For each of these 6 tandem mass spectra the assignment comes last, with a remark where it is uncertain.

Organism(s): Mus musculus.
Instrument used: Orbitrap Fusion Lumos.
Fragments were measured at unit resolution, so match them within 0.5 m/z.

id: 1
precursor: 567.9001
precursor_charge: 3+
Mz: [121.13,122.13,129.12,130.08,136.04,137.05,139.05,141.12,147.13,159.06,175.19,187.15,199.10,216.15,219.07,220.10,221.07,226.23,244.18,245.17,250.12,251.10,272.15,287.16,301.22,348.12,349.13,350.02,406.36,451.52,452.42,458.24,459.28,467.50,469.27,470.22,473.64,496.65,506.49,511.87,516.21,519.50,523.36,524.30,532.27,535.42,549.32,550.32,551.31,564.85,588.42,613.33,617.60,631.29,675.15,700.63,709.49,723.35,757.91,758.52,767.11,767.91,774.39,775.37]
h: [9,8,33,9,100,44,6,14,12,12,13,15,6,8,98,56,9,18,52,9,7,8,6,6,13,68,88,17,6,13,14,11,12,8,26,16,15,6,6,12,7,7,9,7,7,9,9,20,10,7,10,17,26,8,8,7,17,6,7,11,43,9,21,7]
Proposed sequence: ADS[Phospho]DSEDKGEESKPK
Assignment confidence: fairly high
Runners-up: ADSDS[Phospho]EDKGEESKPK, very low
Cleavages seen: 8 of 14
Protein: Chromobox protein homolog 1 (Cbx1, P83917)
Protein's organism: Mus musculus
What each peak is (top candidate): 129.12: y1-H2O; 147.13: y1; 159.06: a2; 187.15: b2; 226.23: y2-H2O; 244.18: y2; 458.24: b5-H3PO4; 459.28: y4; 469.27: b4; 535.42: precursor-H3PO4+++; 564.85: y10-H2O++; 588.42: y5; 613.33: b11-H2O++; 617.60: y11++; 675.15: y12++; 709.49: y13-H3PO4++; 758.52: y13++; 767.11: y14-H3PO4++; 774.39: y7; 775.37: y7 isotope

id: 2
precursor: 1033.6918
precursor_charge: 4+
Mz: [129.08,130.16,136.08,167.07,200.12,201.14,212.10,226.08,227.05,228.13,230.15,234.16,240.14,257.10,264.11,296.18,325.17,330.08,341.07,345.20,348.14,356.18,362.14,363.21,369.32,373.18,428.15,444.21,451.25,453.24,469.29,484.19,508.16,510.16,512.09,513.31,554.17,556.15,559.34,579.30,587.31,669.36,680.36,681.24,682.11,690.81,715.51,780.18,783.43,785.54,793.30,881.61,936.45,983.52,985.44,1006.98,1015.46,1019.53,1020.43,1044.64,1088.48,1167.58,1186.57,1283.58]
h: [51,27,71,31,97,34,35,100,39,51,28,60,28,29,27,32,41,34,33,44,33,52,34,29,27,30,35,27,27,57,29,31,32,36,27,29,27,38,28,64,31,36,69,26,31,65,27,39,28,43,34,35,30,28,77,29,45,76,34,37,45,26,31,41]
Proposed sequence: no peptide assigned

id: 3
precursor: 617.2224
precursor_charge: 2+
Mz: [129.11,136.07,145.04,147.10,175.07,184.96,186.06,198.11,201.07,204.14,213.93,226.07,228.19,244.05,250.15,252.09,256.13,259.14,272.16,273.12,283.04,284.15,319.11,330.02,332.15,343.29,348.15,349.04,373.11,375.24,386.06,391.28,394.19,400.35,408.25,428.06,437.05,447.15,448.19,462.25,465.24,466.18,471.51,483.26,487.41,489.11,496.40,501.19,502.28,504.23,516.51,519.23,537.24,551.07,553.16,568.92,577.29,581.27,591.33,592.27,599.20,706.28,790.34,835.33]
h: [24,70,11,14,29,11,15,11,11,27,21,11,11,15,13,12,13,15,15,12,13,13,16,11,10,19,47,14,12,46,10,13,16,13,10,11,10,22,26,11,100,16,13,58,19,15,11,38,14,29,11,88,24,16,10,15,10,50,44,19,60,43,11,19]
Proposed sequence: SGS[Phospho]SEDSGGASGR
Assignment confidence: medium
Runners-up: SGSS[Phospho]EDSGGASGR, very low; S[Phospho]GSSEDSGGASGR, very low
Protein: Striated muscle-specific serine/threonine-protein kinase (Speg, Q62407)
Protein's organism: Mus musculus
What each peak is (top candidate): 145.04: b2; 175.07: y1; 319.11: y3; 373.11: y4-NH3; 447.15: y5; 504.23: y6; 591.33: y7; 592.27: y7 isotope; 706.28: y8; 835.33: y9

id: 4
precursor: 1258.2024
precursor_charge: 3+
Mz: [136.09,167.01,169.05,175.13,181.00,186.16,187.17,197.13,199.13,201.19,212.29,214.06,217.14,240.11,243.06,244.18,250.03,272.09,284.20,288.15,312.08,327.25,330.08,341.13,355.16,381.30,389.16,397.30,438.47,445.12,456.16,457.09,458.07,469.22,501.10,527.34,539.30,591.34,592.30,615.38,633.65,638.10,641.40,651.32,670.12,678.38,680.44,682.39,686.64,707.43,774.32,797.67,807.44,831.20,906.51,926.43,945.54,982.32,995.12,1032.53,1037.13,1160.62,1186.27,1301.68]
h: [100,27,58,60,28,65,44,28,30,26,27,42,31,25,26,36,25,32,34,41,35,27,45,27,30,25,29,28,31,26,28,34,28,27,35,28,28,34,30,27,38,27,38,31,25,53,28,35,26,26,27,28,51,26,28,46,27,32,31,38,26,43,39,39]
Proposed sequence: no reliable match

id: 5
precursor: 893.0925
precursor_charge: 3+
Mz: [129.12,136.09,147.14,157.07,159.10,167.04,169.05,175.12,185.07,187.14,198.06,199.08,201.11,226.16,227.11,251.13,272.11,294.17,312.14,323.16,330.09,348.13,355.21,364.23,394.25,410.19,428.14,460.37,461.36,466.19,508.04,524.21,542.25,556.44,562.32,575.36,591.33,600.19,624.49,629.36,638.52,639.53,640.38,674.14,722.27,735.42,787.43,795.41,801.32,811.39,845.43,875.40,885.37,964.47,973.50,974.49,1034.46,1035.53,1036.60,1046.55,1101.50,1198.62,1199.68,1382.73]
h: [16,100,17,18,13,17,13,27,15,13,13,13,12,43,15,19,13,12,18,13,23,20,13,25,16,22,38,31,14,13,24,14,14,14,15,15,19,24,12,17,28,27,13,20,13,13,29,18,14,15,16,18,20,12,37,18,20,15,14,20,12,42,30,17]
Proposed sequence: no reliable match

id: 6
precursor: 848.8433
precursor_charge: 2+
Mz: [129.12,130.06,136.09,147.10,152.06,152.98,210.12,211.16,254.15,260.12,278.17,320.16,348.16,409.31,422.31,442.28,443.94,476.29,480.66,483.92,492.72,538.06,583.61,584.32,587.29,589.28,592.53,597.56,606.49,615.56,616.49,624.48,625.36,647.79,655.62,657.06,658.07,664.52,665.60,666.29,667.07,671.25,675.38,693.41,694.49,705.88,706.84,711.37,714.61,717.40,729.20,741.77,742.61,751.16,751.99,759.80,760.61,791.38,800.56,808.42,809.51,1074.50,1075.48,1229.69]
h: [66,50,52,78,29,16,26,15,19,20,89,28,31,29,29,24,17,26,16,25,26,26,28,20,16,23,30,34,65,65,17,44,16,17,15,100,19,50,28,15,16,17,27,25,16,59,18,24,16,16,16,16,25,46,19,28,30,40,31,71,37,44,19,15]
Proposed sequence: TST[Phospho]PVRS[Phospho]PGGSTMMK
Assignment confidence: low
Runners-up: T[Phospho]STPVRS[Phospho]PGGSTMMK, very low; TS[Phospho]TPVRS[Phospho]PGGSTMMK, very low
Protein: Paralemmin-1 (Palm, Q9Z0P4)
Protein's organism: Mus musculus
What each peak is (top candidate): 129.12: y1-H2O; 147.10: y1; 260.12: y2-H2O; 278.17: y2; 409.31: y3; 597.56: y5; 624.48: b6-H3PO4; 625.36: b6-H3PO4 isotope; 664.52: y12++; 693.41: y7-H2O; 705.88: y13-H3PO4++; 711.37: y7; 791.38: b7-H3PO4; 808.42: y8; 809.51: y8 isotope; 1229.69: y12-H3PO4